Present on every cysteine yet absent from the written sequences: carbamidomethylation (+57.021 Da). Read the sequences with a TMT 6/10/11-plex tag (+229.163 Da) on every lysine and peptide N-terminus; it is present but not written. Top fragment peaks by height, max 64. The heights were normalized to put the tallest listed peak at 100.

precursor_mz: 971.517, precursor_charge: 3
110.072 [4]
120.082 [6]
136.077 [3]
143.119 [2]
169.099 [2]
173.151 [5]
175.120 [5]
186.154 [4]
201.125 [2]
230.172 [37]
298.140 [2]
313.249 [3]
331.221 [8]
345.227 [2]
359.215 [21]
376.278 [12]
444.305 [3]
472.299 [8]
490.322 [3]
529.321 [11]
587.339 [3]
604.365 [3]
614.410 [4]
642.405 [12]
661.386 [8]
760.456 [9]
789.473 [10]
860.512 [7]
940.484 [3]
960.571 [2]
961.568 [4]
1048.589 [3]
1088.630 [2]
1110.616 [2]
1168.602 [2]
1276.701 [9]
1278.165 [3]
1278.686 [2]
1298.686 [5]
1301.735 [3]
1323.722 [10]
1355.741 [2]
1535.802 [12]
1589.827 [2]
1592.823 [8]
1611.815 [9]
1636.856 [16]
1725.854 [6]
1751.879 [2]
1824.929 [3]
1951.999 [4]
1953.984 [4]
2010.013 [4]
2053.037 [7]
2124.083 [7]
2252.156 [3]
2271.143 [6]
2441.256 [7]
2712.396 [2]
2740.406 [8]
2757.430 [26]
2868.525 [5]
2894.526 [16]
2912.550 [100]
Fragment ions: {"376.278": "y1", "490.322": "y2", "604.365": "y3", "661.386": "y4", "760.456": "y5", "960.571": "y7", "1088.630": "y8", "1301.735": "y10", "1535.802": "y12", "1636.856": "y13", "1751.879": "y14", "1951.999": "y16", "2053.037": "y17", "2124.083": "y18", "2271.143": "y19", "2441.256": "y21", "359.215": "b1", "472.299": "b2", "529.321": "b3", "642.405": "b4", "789.473": "b5", "860.512": "b6", "961.568": "b7", "1048.589": "b8", "1276.701": "b10", "1611.815": "b13", "1725.854": "b14", "1824.929": "b15", "2252.156": "b19", "587.339": "y3-NH3", "331.221": "a1", "444.305": "a2", "614.410": "a4", "2912.550": "p", "201.125": "int. SL", "120.082": "imm(F)", "230.172": "whole tag"}
Ranking: {"EIGLFATSLDTPDNVQTVVGNNK with a sodium ion in place of a proton (+21.982 Da); the site is not settled": "probable, 90%"}
From protein: Small-conductance mechanosensitive channel (mscS3, Q0K1V1); Taxon: Cupriavidus necator; Measured neutral mass: 2911.529 Da

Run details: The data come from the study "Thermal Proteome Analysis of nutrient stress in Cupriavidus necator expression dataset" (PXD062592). Biological source: Cupriavidus necator H16. The sample: strain: H16; material: cells. Proteins were subjected to digestion with trypsin. Spectra were acquired on Q Exactive. Peaks come from MaxQuant's processed lists, in which most multiply charged fragments are given as 1+.